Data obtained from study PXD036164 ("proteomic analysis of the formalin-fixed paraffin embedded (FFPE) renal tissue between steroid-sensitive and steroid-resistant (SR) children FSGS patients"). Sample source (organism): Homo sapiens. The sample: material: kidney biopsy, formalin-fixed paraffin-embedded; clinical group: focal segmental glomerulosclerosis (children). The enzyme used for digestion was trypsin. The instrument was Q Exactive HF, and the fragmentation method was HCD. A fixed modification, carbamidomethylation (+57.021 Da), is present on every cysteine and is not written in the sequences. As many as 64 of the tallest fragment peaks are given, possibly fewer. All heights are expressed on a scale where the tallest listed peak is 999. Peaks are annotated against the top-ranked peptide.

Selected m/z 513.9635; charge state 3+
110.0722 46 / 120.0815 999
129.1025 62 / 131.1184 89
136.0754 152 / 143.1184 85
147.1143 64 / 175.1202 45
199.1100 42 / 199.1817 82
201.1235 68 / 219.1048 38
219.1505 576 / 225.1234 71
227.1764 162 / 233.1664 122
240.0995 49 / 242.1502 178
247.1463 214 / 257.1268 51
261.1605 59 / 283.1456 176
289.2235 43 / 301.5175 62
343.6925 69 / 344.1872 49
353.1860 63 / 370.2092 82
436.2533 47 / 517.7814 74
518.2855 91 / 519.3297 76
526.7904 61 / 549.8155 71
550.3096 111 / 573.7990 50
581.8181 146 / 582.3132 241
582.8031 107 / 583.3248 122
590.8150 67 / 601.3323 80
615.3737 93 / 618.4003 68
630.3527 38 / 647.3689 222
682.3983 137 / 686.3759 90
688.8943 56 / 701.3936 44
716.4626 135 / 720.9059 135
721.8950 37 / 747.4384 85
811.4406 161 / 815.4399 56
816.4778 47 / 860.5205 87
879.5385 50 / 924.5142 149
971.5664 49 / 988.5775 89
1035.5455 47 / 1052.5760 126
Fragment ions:
120.0815 Imm-F
129.1025 y_1-H2O
147.1143 y_1
219.1505 a_2
233.1664 internal-FL-CO
242.1502 internal-LQ
247.1463 b_2
257.1268 internal-QQ
261.1605 internal-FL
289.2235 y_2
370.2092 internal-LQQ
436.2533 y_3
517.7814 y_8-H2O²⁺
518.2855 y_8-NH3²⁺
519.3297 y_4-CH4SO
526.7904 y_8²⁺
581.8181 y_9-H2O²⁺
582.3132 y_9-NH3²⁺
583.3248 y_4
590.8150 y_9²⁺
618.4003 y_5-CH4SO
647.3689 y_10²⁺
682.3983 y_5
720.9059 y_11²⁺
747.4384 y_6-CH4SO
811.4406 y_6
860.5205 y_7-CH4SO
924.5142 y_7
988.5775 y_8-CH4SO
1035.5455 y_8-NH3
1052.5760 y_8
Candidate: VFLQQLEVFM(+15.99)K(+14.02)K - 0.90
Modified residues: oxidation on M10 and methylation on K11 | Elemental formula: C73H118N16O18S | Calculated monoisotopic mass: 1538.8531 Da | Precursor mass error: +10.1 ppm | Backbone bonds with an ion: 11 of 11 | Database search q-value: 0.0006 | Protein: Betaine--homocysteine S-methyltransferase 1 (BHMT, Q93088) | Species: Homo sapiens | Precursor neutral mass: 1538.869 Da | Residues the ladder does not order: none